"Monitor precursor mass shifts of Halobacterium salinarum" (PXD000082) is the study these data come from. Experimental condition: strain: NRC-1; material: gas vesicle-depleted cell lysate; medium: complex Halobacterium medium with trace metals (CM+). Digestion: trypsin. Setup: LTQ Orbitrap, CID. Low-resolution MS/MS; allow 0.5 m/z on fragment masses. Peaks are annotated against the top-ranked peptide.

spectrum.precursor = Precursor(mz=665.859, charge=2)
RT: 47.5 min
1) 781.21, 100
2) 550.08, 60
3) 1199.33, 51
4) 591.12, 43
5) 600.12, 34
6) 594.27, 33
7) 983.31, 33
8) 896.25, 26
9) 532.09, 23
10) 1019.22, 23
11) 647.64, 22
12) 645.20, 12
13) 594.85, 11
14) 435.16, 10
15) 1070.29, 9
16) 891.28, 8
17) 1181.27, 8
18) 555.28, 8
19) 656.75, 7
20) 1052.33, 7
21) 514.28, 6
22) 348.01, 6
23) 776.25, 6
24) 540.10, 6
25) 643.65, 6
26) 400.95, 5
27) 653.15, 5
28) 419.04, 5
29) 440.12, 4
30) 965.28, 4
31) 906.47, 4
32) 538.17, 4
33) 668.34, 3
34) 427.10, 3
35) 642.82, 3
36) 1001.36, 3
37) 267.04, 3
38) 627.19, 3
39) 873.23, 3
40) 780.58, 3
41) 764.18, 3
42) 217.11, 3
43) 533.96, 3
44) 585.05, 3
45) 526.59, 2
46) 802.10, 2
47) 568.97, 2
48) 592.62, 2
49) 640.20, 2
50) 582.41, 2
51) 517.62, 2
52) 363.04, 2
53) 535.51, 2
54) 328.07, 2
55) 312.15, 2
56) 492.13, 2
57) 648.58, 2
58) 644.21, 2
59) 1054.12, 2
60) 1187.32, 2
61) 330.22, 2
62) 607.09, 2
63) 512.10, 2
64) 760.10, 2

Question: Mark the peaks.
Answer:
348.01 → y(3)+
435.16 → y(4)+
440.12 → b(4)+
532.09 → y(5)-H2O+
538.17 → b(5)-NH3+
550.08 → y(5)+
555.28 → b(5)+
640.20 → a(6)+
645.20 → y(6)-H2O+
656.75 → parent-H2O++
668.34 → b(6)+
764.18 → b(7)-NH3+
776.25 → y(7)+
781.21 → b(7)+
873.23 → y(8)-H2O+
891.28 → y(8)+
896.25 → b(8)+
965.28 → b(9)-H2O+
983.31 → b(9)+
1001.36 → y(9)-H2O+
1019.22 → y(9)+
1052.33 → b(10)-H2O+
1070.29 → b(10)+
1181.27 → b(11)-H2O+
1199.33 → b(11)+

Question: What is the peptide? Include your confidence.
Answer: VVIQDLLDSSEL
P(correct): 0.99
Alternatives: nothing close

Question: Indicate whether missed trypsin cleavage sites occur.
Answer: Zero missed sites.

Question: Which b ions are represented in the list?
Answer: b4, b5, b6, b7, b8, b9, b10 and b11.

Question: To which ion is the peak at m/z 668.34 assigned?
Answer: That's b(6)+ at m/z 668.34, in other words the first 6 residues (VVIQDL), charge 1+.